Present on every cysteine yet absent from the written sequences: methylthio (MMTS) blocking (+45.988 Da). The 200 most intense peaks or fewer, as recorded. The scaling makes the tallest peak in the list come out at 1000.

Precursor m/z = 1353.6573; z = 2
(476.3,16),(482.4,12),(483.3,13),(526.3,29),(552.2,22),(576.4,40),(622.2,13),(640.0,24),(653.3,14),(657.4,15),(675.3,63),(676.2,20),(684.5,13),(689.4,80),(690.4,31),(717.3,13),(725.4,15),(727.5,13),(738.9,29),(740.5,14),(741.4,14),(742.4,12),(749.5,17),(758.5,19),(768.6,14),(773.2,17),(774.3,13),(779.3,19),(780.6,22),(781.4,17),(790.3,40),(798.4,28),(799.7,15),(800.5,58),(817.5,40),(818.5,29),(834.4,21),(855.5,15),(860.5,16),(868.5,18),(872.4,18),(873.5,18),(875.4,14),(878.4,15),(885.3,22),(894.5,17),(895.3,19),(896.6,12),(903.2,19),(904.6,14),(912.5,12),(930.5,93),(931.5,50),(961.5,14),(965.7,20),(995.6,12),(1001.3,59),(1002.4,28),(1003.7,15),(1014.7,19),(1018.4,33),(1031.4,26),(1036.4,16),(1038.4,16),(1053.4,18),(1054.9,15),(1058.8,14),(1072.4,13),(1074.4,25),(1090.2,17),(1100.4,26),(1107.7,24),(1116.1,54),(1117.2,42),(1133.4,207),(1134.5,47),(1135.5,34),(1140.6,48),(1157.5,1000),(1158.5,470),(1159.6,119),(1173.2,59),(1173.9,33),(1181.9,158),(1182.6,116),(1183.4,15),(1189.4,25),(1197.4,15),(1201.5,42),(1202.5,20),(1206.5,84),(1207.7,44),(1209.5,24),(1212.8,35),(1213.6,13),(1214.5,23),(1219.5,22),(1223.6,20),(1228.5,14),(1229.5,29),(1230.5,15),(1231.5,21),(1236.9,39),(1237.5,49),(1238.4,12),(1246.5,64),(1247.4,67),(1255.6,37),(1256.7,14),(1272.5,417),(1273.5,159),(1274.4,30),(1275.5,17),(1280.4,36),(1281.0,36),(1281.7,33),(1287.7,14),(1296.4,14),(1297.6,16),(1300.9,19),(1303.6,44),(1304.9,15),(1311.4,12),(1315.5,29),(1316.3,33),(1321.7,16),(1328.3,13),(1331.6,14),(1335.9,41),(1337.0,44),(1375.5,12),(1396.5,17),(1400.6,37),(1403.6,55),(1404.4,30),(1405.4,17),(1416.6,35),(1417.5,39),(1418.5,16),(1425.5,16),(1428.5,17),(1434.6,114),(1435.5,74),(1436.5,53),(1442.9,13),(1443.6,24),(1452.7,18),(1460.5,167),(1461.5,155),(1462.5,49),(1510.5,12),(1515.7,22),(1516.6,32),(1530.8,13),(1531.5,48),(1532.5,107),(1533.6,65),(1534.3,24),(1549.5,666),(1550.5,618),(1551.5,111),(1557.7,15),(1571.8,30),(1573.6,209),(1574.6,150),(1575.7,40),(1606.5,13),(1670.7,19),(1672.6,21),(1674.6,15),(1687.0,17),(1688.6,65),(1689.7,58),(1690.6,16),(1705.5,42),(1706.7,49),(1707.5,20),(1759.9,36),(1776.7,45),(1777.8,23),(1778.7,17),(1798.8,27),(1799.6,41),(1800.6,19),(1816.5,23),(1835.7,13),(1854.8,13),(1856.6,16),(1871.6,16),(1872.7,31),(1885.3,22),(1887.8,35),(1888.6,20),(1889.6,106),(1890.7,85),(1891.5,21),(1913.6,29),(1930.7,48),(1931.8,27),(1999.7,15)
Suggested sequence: SKQPAYTNQDLGMN[Deamidated]GVAIQNVDVDK (99%)
Modifications: deamidation on N14
Chemical formula: C114H184N32O42S
Monoisotopic mass: 2705.2967 Da
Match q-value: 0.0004
Order not fixed by the main ion series: S1-Q3, P4-Y6, N8-Q9, V16-A17, N20-K25
Peak identities:
y_11 1157.5
b_14 1549.5
b_14 iso1 1550.5
y_11 iso1 1158.5
y_12 1272.5
y_15 1573.6
b_10 1133.4
y_14 1460.5
y_12 iso1 1273.5
y_22(2+) 1181.9
y_14 iso1 1461.5
y_15 iso1 1574.6
b_13 1434.6
b_14-NH3 1532.5
b_18 1889.6
y_8 930.5
b_18 iso1 1890.7
y_6 689.4
b_13 iso1 1435.5
b_14-NH3 iso1 1533.6
b_11 1246.5
b_6 675.3
y_13 1403.6
y_8 iso1 931.5
b_14-H2O 1531.5
y_18 1930.7
b_10 iso1 1134.5
b_17 1776.7
b_12 1303.6
y_7 817.5
b_13-NH3 1417.5
b_13-H2O 1416.6
b_9 1018.4
y_6 iso1 690.4
b_18-NH3 1872.7
y_13 iso1 1404.4
b_11-NH3 1229.5
y_18 iso1 1931.8
y_17-H2O 1798.8
y_10 1100.4
y_14-NH3 1443.6
b_17 iso1 1777.8
b_6 iso1 676.2
b_13-NH3 iso1 1418.5
b_11-NH3 iso1 1230.5

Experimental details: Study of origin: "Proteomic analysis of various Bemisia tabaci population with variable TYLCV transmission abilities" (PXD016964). The sample was sourced from Bemisia tabaci. The sample: material: whole adult insects; medium: cotton seedlings. Digested with trypsin. Measurements were performed with LTQ Orbitrap Velos as the instrument. The fragment scans are low resolution (about ±0.5 m/z).